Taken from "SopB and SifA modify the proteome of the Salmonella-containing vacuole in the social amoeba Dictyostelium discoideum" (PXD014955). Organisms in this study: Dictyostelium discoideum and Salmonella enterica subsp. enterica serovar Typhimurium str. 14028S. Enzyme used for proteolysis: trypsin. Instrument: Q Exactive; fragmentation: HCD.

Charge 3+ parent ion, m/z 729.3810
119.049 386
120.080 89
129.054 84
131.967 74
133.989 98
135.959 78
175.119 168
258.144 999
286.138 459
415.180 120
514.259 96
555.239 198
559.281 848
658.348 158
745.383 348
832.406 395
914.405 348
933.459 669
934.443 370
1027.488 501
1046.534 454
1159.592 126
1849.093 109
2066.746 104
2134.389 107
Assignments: y1 (175.119) | a2 (258.144) | b2 (286.138) | b3 (415.180) | b5-H2O (555.239) | y5 (559.281) | y6 (658.348) | y7 (745.383) | y8 (832.406) | b8 (914.405) | y9 (933.459) | b9 (1027.488) | y10 (1046.534)
Rank 1: D[+57.0215]LESAINNLLITSSVPASER
Reliability: 60%
Alternative assignments: [+57.0215]-DLESAINNLLITSSVPASER, probability 10%
Too few site-determining ions to place the modification firmly.